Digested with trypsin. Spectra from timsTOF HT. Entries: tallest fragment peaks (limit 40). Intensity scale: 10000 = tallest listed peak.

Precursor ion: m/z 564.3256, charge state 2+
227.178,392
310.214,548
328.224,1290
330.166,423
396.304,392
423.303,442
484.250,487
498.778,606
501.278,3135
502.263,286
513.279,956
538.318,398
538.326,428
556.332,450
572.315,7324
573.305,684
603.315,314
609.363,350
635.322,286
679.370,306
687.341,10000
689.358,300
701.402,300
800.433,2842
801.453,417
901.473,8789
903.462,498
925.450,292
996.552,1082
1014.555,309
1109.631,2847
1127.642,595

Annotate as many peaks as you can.
501.278 -> y4; 572.315 -> y5; 687.341 -> y6; 800.433 -> y7; 901.473 -> y8; 1014.555 -> y9; 227.178 -> b2; 328.224 -> b3; 556.332 -> b5; 484.250 -> y4-NH3; 996.552 -> y9-H2O; 498.778 -> y9-H2O²⁺; 310.214 -> b3-H2O; 423.303 -> b4-H2O; 538.326 -> b5-H2O; 609.363 -> b6-H2O; 1127.642 -> prec; 330.166 -> TLD internal

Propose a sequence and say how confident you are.
LLTLDAPTQR (99%)

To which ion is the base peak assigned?
Ion y6 is the peak at m/z 687.341: the last 6 residues (DAPTQR), charge 1+.